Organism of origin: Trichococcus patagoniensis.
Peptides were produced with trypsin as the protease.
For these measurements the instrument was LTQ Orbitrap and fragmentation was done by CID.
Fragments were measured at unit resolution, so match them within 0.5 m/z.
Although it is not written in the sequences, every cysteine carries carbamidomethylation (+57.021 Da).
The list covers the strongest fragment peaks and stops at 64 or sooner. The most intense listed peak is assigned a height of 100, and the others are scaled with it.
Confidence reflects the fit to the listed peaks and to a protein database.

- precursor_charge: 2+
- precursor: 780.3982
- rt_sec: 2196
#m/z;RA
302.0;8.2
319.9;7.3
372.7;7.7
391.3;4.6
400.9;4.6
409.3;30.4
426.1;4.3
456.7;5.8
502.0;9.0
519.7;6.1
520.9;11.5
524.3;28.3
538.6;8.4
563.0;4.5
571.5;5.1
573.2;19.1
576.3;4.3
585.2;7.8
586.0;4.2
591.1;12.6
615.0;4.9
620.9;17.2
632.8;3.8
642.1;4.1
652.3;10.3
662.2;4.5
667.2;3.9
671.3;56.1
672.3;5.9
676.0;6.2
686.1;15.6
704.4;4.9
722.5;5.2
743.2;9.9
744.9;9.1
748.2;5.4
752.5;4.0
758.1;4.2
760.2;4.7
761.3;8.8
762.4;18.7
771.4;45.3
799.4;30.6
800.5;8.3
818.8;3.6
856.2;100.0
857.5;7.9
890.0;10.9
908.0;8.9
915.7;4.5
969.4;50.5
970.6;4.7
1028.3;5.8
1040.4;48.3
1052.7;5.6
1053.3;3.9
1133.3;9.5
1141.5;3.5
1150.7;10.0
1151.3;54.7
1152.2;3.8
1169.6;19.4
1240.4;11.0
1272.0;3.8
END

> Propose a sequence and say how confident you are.
AFTAEALGFKDFSR (confident)

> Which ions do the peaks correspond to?
y3 409.3; y4 524.3; y5 652.3; y6 799.4; y7 856.2; y8 969.4; y9 1040.4; y9^2 520.9; y10 1169.6; y10^2 585.2; y11 1240.4; y11^2 620.9; y12^2 671.3; y13^2 744.9; b3 319.9; b6 591.1; b7 704.4; b8 761.3; b11 1151.3; b3-H2O 302.0; b5-H2O 502.0; b6-H2O 573.2; b7-H2O 686.1; b8-H2O 743.2; b11-H2O 1133.3; precursor-H2O^2 771.4; y6 13C 800.5; y8 13C 970.6; b11 13C 1152.2

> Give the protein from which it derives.
Argininosuccinate lyase (argH, A0A2T5IPF2), residues 210 to 223.

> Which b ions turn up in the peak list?
b3, b6, b7, b8 and b11.